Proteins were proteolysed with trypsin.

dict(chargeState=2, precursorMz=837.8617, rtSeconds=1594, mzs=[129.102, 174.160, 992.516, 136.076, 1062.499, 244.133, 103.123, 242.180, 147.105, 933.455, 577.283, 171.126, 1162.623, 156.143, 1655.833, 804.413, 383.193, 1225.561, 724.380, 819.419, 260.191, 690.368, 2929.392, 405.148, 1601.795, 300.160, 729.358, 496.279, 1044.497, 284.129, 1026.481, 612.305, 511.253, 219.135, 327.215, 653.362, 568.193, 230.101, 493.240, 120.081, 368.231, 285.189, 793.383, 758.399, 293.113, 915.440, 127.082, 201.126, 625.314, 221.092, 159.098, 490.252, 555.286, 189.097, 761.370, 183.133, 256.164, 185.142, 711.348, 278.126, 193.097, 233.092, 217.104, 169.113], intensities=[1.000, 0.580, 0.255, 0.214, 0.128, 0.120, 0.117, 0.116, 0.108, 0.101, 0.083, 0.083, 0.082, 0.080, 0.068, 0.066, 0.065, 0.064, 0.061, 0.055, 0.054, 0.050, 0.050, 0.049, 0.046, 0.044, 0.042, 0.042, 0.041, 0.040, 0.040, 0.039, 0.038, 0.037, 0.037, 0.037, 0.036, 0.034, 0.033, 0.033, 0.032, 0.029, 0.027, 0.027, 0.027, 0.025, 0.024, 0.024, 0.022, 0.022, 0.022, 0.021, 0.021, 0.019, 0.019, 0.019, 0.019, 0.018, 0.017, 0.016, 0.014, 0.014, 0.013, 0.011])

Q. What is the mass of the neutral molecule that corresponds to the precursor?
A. The neutral mass is 1673.709 Da, from (m/z − 1.00728) × 2.

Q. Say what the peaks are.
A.
mz,ion
490.252,y4
577.283,y5
690.368,y6
804.413,y7
933.455,y8
1062.499,y9
1225.561,y10
221.092,b2
129.102,y1-H2O
915.440,y8-H2O
1044.497,y9-H2O
193.097,a2
136.076,imm. Y

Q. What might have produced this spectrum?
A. YGDNYEENLSDDIK (99%)

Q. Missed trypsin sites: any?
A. Missed cleavages: none.

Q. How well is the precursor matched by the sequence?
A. Since the calculated m/z is 837.8601, the error works out to +1.9 ppm.

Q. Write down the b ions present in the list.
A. b2.